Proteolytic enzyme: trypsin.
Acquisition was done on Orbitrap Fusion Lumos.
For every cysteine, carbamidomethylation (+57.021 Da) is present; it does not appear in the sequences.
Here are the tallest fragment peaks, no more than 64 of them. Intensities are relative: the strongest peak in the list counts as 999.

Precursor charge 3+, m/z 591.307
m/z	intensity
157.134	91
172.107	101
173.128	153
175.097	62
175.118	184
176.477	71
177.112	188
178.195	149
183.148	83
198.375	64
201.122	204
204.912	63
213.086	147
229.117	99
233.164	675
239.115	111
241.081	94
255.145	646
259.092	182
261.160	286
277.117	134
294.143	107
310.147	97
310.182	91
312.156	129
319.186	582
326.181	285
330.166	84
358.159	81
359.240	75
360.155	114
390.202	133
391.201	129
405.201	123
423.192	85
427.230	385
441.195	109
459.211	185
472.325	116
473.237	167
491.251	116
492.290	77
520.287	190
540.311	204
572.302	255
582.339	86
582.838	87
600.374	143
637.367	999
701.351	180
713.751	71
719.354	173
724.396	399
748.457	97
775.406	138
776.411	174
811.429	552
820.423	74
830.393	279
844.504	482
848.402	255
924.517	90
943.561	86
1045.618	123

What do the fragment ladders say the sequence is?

Precursor record: m/z 591.307 | charge 3+ | neutral mass 1770.899 Da.

The y ladder begins at 19.018 (water plus a proton) and is read from the C-terminus:
y2 255.145: +236.127 = a gap that could be H + V
y3 326.181: +71.036 = A
y4 427.230: +101.049 = T
y5 540.311: +113.081 = L/I
y6 637.367: +97.056 = P
y7 724.396: +87.029 = S
y8 811.429: +87.033 = S
y9 924.517: +113.088 = L/I
MH+ minus the last y ion: 847.39 = a stretch that the mass alone does not identify

b-ion ladder, read starting at the N-terminus, from a single proton (1.007):
b2 261.160: +260.153 = a gap that could be F + L/I
b3 390.202: +129.042 = E
b4 491.251: +101.049 = T
b6 719.354: +228.103 = a gap that could be D + L/I, or E + V, or M + P, or N + N
b7 848.402: +129.048 = E

Result: <gap 260.153>ET<gap 228.103>ELSSPLTA<gap 236.127>, incomplete where a mass is shown. L = Leu or Ile.

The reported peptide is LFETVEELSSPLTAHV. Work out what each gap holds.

LF accounts for the 260.153 gap (calc. 260.152).
VE accounts for the 228.103 gap (calc. 228.111).
HV accounts for the 236.127 gap (calc. 236.127).
Peptide mass: 1770.904 Da (calculated).

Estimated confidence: secure, 99%
Ion assignments:
637.37	y6
233.16	a2
255.15	y2
319.19	y6(2+)
811.43	y8
724.40	y7
427.23	y4
261.16	b2
326.18	y3
830.39	b7-18
572.30	b5-18
848.40	b7
201.12	int TV
540.31	y5
520.29	int PLTAH
459.21	int ETVE
259.09	int EE
701.35	b6-18
719.35	b6
473.24	b4-18
173.13	int TV-28
277.12	int FE
390.20	b3
312.16	int ETV-18
491.25	b4
229.12	int VE
241.08	int EE-18
310.18	y6-18(2+)
924.52	y9
330.17	int ETV
358.16	int VEE